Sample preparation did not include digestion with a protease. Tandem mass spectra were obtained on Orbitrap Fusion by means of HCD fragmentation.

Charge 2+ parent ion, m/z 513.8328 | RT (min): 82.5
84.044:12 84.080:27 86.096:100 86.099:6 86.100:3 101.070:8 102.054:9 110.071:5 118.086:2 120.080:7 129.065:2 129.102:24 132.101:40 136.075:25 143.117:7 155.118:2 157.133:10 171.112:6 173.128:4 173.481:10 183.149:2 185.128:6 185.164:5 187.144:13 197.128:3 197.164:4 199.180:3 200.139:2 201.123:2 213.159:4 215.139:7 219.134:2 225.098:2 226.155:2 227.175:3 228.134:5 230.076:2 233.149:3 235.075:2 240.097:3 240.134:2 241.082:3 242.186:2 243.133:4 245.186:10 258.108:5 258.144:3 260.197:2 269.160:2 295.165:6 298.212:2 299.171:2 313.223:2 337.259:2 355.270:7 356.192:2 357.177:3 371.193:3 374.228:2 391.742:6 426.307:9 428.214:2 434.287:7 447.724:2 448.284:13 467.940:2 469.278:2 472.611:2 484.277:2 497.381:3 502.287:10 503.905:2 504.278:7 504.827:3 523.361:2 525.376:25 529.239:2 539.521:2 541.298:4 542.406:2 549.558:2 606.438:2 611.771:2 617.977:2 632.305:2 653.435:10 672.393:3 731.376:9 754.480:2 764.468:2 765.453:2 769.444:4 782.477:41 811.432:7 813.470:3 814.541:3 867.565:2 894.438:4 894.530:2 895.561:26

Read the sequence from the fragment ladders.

At charge 2+, a precursor m/z of 513.8328 gives a neutral mass of 1025.651 Da.

Start at 19.018 (water plus a proton) and follow the y series from the C-terminus:
y1 132.101: +113.083 = L/I
y2 245.186: +113.085 = L/I
y3 374.228: +129.042 = E
y4 502.287: +128.059 = Q
y6 672.393: +170.106 = a gap that may be A + V, or G + L/I (this step gives no order)
Gap between the last y ion and the whole peptide (MH+): 354.27 = an unread stretch

b ions: N-terminus first, starting mass one proton (1.007):
b2 242.186: +241.179 = a gap that may be K + L/I (this step gives no order)
b3 355.270: +113.084 = L/I
b4 426.307: +71.037 = A
b5 525.376: +99.069 = V
b6 653.435: +128.059 = Q
b7 782.477: +129.042 = E
b8 895.561: +113.084 = L/I
MH+ minus water minus the last b ion: 113.09 = L/I

These steps get as far as [gap 241.179]LAVQELL, leaving the gaps open. L = Leu or Ile.

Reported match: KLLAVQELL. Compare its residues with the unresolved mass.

- KL: calculated 241.179, observed 241.179
The whole peptide comes to 1025.648 Da, against 1025.651 measured.

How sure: confident
Explained peaks:
132.10: y1 +L
245.19: y2 +L
374.23: y3 +E
502.29: y4 +Q
672.39: y6 +AV
242.19: b2 +KL
355.27: b3 +L
426.31: b4 +A
525.38: b5 +V
653.44: b6 +Q
782.48: b7 +E
391.74: b7++
895.56: b8 +L
448.28: b8++
227.18: y2-H2O
484.28: y4-H2O
337.26: b3-H2O
764.47: b7-H2O
765.45: b7-NH3
497.38: a5
754.48: a7
867.57: a8
504.83: prec-H2O++
143.12: internal AV-CO
157.13: internal LA-CO
171.11: internal AV
185.13: internal LA
200.14: internal VQ-CO
215.14: internal EL-CO
228.13: internal VQ
240.10: internal QE-H2O
243.13: internal EL
258.11: internal QE
298.21: internal LLA
299.17: internal AVQ
357.18: internal VQE
371.19: internal QEL
428.21: internal AVQE
84.04: immonium E-H2O
84.08: immonium K-NH3
86.10: immonium L/I
101.07: immonium Q
102.05: immonium E